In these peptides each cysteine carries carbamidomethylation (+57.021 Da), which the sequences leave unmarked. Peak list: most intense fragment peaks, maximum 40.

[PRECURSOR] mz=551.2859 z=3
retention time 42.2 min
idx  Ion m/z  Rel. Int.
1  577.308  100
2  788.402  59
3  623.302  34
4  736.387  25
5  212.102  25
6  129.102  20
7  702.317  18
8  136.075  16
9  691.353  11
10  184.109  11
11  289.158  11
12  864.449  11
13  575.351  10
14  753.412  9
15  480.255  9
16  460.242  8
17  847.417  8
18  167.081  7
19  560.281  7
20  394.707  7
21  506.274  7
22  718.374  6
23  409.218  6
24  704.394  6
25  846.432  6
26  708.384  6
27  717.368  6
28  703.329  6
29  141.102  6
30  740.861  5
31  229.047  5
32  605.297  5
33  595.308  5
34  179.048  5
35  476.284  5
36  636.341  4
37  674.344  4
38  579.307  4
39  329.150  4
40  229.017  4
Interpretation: KTTEYLQPNPAYRA (0.99)
Modified residues: none | Chemical formula: C74H114N20O23 | Backbone bonds with an ion: 8 of 13 | Protein: Endophilin-A3 (SH3GL3, Q99963) | Residues: 53-66 | Organism: Homo sapiens | Residues whose order the peaks leave open: K1-E4, Y12-A14
Peak identities: 409.218 is y3; 480.255 is y4; 577.308 is y5; 289.158 is y5(2+); 691.353 is y6; 788.402 is y7; 394.707 is y7(2+); 460.242 is b4; 623.302 is b5; 736.387 is b6; 864.449 is b7; 560.281 is y5-17; 605.297 is b5-18; 718.374 is b6-18; 846.432 is b7-18; 847.417 is b7-17; 595.308 is a5; 184.109 is int(PN-28); 212.102 is int(PN); 136.075 is Imm-Y

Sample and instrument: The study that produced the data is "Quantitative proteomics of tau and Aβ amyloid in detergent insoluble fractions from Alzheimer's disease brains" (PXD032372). This one is from Homo sapiens. Recorded for this sample: material: frontal cortex; clinical group: Alzheimer's disease. Digest: Lys-N. Note that the data were acquired on Orbitrap Eclipse with HCD fragmentation.